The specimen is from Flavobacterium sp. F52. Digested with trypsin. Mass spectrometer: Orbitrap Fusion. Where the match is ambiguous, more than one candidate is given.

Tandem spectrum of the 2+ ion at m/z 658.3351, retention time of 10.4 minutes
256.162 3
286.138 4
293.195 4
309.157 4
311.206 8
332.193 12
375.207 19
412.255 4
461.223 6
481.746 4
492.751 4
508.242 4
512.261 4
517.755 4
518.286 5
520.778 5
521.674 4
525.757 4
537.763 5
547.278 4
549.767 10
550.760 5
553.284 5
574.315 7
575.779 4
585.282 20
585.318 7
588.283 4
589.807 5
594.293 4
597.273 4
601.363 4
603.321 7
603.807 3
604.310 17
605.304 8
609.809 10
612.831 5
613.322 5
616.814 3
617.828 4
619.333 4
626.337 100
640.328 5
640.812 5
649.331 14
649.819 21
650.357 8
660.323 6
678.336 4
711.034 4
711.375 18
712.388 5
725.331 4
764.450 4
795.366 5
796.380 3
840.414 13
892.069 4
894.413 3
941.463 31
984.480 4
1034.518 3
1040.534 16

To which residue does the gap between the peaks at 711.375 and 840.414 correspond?
The two peaks differ by 129.039; this matches glutamate (E), residue mass 129.043.

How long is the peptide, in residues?
11 residues long.

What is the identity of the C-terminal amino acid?
K, lysine.

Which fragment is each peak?
332.193 = y3 +NAK, 574.315 = y5 +IE, 711.375 = y6 +H, 840.414 = y7 +E, 941.463 = y8 +T, 1040.534 = y9 +V, 520.778 = y9 2+, 375.207 = b3 +M(+15.99)KV, 605.304 = b5 +TE, 984.480 = b8 +HIE, 492.751 = b8 2+, 549.767 = b9 2+ +N, 585.282 = b10 2+ +A, 512.261 = y9-NH3 2+, 311.206 = b3-CH4SO, 412.255 = b4-CH4SO, 725.331 = b6-NH3, 1034.518 = b9-CH4SO, 626.337 = precursor-CH4SO 2+, 649.331 = precursor-H2O 2+, 649.819 = precursor-NH3 2+

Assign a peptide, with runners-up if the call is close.
M(+15.99)KVTEHIENAK
Chance of being right: 0.99

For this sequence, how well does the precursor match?
theoretical_mz=658.3374; error=-3.4 ppm.

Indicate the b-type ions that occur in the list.
b3, b5, b8, b9 and b10.

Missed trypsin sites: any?
1 found, after K2.

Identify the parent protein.
Methylenetetrahydrofolate reductase (SAMN02927916_0418, A0ABY0L687, Flavobacterium anhuiense), residues 1 to 11 (shared; other genes: 1).